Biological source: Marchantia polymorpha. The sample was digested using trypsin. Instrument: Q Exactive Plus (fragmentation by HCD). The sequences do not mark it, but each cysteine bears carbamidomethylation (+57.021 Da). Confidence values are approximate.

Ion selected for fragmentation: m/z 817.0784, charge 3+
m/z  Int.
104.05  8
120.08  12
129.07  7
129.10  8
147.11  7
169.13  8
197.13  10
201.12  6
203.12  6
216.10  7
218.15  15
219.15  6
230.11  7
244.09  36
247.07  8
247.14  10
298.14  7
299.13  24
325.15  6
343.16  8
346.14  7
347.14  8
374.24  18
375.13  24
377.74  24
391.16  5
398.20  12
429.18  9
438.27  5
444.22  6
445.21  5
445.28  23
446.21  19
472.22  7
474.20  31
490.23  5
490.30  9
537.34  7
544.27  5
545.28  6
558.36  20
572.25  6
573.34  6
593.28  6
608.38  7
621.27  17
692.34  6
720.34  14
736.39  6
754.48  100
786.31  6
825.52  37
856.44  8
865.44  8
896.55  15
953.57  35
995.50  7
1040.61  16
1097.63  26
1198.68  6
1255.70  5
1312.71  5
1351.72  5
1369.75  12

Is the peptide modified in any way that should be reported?
No, none to report.

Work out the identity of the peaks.
y1	147.11
y2	218.15
y4	374.24
y5	445.28
y6	558.36
y8	754.48
y8^2	377.74
y9	825.52
y10	896.55
y11	953.57
y12	1040.61
y13	1097.63
y14	1198.68
y15	1255.70
y16	1312.71
y17	1369.75
y21^2	865.44
b2	129.07
b3	244.09
b4	375.13
b5	474.20
b6	621.27
b7	720.34
y1-H2O	129.10
y2-NH3	201.12
y17-H2O	1351.72
y21-H2O^2	856.44
a3	216.10
a4	347.14
a5	446.21
a6	593.28
a7	692.34
PV-CO internal	169.13
PV internal	197.13
VF-CO internal	219.15
TAG internal	230.11
DM internal	247.07
VF internal	247.14
DMV internal	346.14
PVIAG internal	438.27
PVIAGV internal	537.34
imm M	104.05
imm F	120.08

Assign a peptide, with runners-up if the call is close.
GADMVFVTAGMGGGTGSGAAPVIAGVAK (prob. 99%)

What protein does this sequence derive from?
Uncharacterized protein (AXG93_2956s1200, A0A176WAR6), residues 252 to 279 (not unique: other genes encoding it, 1).

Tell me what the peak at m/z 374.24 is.
The ion y4 accounts for m/z 374.24: the last 4 residues (GVAK), charge 1+.

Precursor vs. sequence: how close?
The calculated value is m/z 817.0786, and the resulting error is -0.3 ppm.